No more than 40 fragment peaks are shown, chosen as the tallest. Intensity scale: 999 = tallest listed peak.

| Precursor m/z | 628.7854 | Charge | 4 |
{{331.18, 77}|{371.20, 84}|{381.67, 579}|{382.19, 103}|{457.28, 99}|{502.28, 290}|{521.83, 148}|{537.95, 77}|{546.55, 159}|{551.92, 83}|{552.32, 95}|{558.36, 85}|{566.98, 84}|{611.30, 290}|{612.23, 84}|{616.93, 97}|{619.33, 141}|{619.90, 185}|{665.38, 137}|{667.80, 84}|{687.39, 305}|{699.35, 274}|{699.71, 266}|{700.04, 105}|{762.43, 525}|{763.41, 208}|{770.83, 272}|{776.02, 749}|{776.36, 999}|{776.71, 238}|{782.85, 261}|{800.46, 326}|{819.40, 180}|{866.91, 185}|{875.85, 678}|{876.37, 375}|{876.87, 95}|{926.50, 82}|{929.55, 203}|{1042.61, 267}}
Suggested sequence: DADDPQSSHDFGHDLIPYMVPR - 90%
PTMs: none
Precursor error: +0.0 ppm
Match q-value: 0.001
Precursor neutral mass: 2511.112 Da
Identified fragments: 371.20 = y3+, 502.28 = y4+, 665.38 = y5+, 762.43 = y6+, 381.67 = y6++, 552.32 = y9++, 699.71 = y18+++, 776.36 = y20+++, 819.40 = b15++, 875.85 = b16++, 616.93 = b17+++, 866.91 = b16-H2O++, 763.41 = y6+ iso1

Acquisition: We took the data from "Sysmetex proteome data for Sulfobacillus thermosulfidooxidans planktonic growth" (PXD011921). The protease here was trypsin. For these measurements the instrument was LTQ Orbitrap Elite. Fragment m/z values are accurate only to about 0.5.